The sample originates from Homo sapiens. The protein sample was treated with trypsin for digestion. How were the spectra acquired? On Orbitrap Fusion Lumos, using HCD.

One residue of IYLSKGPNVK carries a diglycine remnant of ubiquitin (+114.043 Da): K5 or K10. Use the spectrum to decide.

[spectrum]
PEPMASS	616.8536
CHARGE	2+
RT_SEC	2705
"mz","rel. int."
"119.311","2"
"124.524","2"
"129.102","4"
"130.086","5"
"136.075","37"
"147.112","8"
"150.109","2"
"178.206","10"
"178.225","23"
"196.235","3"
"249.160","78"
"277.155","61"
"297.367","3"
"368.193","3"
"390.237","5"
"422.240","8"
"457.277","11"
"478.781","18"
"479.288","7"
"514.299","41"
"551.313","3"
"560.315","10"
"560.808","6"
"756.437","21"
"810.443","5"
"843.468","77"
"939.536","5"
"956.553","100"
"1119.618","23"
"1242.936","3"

The answer is K5, corresponding to IYLSK[GG]GPNVK. Compatible with y(1) at 147.112, y(4) at 457.277 and y(5) at 514.299: K5. Not compatible: K10.

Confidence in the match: 0.99
Annotation: y(1) 147.112; y(4) 457.277; y(5) 514.299; y(6) 756.437; y(7) 843.468; y(7)^2 422.240; y(8) 956.553; y(8)^2 478.781; y(9) 1119.618; y(9)^2 560.315; b(2) 277.155; b(3) 390.237; y(1)-H2O 129.102; y(1)-NH3 130.086; a(2) 249.160; GPNV internal 368.193; immonium Y 136.075